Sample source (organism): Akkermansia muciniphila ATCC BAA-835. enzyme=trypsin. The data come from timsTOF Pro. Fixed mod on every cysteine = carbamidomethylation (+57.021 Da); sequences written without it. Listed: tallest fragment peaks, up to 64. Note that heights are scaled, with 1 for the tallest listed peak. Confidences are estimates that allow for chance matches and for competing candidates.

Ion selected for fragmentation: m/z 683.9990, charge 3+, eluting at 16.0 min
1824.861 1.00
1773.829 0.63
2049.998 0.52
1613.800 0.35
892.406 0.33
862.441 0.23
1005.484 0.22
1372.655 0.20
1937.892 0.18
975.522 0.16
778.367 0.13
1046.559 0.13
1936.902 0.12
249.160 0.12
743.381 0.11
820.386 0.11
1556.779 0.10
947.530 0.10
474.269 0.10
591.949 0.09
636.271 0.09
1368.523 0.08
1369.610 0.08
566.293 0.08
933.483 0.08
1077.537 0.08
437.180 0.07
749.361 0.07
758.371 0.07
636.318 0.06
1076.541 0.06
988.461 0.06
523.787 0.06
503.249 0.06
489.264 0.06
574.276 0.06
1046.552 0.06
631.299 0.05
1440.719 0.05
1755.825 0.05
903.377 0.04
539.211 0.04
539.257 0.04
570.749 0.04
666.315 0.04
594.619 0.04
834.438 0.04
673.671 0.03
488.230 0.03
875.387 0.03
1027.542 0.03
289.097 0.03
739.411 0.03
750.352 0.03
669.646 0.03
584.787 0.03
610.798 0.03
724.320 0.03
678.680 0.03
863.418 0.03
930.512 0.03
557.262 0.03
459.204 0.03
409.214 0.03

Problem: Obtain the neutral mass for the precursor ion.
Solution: It is 2048.975 Da, since (m/z − 1.00728) × 3 gives that value.

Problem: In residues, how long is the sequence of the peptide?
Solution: 17 residues.

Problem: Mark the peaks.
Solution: 489.264: y4, 739.411: y6, 584.787: y9 2+, 1372.655: y11, 743.381: y12 2+, 1556.779: y13, 1613.800: y14, 1773.829: y15, 591.949: y15 3+, 1936.902: y16, 437.180: b3, 1755.825: y15-H2O, 249.160: a2, 289.097: internal CGA, 1937.892: y16 M+1

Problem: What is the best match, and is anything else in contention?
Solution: IYCGAIGFEYHHIDNLK (0.99)